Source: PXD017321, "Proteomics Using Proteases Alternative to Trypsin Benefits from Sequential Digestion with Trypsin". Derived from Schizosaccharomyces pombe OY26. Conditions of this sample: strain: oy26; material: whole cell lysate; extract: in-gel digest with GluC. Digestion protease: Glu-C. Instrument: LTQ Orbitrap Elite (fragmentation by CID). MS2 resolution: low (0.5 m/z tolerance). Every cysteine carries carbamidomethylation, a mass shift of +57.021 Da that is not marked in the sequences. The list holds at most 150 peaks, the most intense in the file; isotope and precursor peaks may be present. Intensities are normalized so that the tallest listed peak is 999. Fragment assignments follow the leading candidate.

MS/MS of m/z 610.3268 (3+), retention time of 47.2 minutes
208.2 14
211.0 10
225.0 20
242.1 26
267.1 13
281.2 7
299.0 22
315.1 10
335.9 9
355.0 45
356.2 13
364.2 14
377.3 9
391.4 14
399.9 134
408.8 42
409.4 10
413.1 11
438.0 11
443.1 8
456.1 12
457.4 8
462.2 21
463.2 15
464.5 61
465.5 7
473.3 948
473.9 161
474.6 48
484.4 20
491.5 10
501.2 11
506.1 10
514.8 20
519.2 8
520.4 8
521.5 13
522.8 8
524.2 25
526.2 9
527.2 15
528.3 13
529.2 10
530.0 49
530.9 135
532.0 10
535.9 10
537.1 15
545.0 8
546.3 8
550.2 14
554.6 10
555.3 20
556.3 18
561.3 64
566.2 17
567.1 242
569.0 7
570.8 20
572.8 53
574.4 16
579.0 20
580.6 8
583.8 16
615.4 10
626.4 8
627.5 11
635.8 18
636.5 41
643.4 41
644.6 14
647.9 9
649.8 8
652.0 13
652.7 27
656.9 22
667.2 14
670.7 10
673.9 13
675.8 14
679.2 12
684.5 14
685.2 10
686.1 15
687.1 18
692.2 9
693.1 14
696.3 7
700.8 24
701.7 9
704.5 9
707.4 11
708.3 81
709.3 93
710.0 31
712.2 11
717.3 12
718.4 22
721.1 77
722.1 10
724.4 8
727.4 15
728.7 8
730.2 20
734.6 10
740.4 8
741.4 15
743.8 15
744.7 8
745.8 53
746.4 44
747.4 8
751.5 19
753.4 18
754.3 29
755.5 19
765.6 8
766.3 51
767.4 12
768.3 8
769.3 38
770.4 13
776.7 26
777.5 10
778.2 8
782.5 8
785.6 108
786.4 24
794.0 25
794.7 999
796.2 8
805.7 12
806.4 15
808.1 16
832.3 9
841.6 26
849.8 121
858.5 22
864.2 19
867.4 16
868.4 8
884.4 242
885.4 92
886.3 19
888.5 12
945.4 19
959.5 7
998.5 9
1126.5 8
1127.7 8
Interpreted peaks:
462.2: y4
718.4: y6
473.3: y8^2
530.9: y9^2
709.3: y12^2
794.7: y14^2
858.5: y15^2
242.1: b2
299.0: b3
884.4: b8
841.6: b15^2
643.4: y11-18^2
785.6: y14-18^2
636.5: b6-18
567.1: y15-17^3 or y15-18^3
849.8: y15-18^2 or y15-17^2
885.4: b8 iso1
Candidate: LQGLNKDDARKKWGAE, probability 99%
Mods: none
Chemical formula: C79H129N25O25
Theoretical neutral mass: 1827.9591 Da
Precursor mass error: -0.3 ppm
Protein's organism: Schizosaccharomyces pombe
Measured neutral mass: 1827.959 Da
Cleavage: one end was not made by the enzyme